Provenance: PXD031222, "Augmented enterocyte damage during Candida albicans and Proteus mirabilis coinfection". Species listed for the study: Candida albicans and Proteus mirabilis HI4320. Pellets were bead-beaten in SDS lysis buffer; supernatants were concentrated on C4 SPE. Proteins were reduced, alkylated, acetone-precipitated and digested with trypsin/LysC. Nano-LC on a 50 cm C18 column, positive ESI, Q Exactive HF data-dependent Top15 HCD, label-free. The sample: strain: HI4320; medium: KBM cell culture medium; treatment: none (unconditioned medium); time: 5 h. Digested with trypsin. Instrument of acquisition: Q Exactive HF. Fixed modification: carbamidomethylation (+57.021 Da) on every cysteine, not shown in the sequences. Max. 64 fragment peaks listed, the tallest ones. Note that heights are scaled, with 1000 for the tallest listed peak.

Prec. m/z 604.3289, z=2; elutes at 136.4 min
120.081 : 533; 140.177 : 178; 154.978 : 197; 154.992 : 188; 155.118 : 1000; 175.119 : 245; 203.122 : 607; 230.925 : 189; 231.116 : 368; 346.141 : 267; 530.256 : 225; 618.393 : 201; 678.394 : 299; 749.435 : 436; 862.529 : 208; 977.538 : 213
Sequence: VMDLAAFTLAR
Reliability: very strong, 99%
Elemental formula: C54H90N14O15S
Mass error: +0.1 ppm
Bonds covered: 5 of 10
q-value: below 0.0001
Protein's organism: Proteus mirabilis
Neutral mass: 1206.643 Da
Peak labels: 203.122: a2 | 120.081: imm F | 749.435: y7 | 231.116: b2 | 678.394: y6 | 346.141: b3 | 175.119: y1 | 530.256: b5 | 977.538: y9 | 862.529: y8